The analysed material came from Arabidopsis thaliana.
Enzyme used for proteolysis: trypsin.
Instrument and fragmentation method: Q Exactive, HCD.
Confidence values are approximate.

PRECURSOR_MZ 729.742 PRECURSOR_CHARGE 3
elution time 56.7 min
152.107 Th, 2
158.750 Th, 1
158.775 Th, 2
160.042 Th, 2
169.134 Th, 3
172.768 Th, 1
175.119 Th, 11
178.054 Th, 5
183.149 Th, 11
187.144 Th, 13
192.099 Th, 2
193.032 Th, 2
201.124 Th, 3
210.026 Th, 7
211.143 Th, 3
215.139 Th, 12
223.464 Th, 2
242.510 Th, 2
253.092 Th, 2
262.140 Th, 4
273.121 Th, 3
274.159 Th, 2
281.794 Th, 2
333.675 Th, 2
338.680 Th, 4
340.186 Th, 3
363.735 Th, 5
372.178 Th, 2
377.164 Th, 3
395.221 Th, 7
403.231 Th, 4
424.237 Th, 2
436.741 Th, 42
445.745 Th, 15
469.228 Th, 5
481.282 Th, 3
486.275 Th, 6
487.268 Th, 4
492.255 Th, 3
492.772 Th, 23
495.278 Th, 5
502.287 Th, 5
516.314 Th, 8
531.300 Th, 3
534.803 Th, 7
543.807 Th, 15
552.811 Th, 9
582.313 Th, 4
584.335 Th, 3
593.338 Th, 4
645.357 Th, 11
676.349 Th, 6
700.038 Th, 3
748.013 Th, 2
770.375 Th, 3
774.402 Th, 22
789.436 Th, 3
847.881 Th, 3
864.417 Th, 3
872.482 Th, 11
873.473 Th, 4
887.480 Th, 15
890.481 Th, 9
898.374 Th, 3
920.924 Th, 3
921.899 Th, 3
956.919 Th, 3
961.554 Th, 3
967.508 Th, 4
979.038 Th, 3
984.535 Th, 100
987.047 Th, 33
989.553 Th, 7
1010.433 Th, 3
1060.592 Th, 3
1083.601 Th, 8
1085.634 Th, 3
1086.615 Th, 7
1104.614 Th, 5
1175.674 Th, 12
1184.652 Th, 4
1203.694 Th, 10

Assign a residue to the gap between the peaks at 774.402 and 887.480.
Taking the difference yields 113.078, in agreement with leucine or isoleucine (L/I), residue mass 113.084.

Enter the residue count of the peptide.
The peptide is 19 residues long.

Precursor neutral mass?
Subtract 1.00728 from the m/z and multiply the result by 3: 2186.204 Da.

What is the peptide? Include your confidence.
1. LTPGRHVELTVPLEELIDR [secure]

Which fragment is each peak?
175.12 -> y1, 183.15 -> internal-PL-CO, 187.14 -> a2, 201.12 -> internal-TV, 211.14 -> internal-PL, 215.14 -> b2, 273.12 -> y2-NH3, 340.19 -> internal-PLE, 372.18 -> internal-LEE, 403.23 -> y3, 436.74 -> b8-H2O^2, 445.75 -> b8^2, 469.23 -> internal-PLEE, 492.77 -> y8^2, 502.29 -> b9^2, 516.31 -> y4, 543.81 -> b10-H2O^2, 552.81 -> b10^2, 582.31 -> internal-PLEEL, 593.34 -> b11-H2O^2, 645.36 -> y5, 676.35 -> internal-PGRHVE, 774.40 -> y6, 872.48 -> b8-H2O, 887.48 -> y7, 890.48 -> b8, 967.51 -> y8-NH3, 984.54 -> y8, 987.05 -> y17^2, 1083.60 -> y9, 1086.62 -> b10-H2O, 1104.61 -> b10, 1184.65 -> y10, 1203.69 -> b11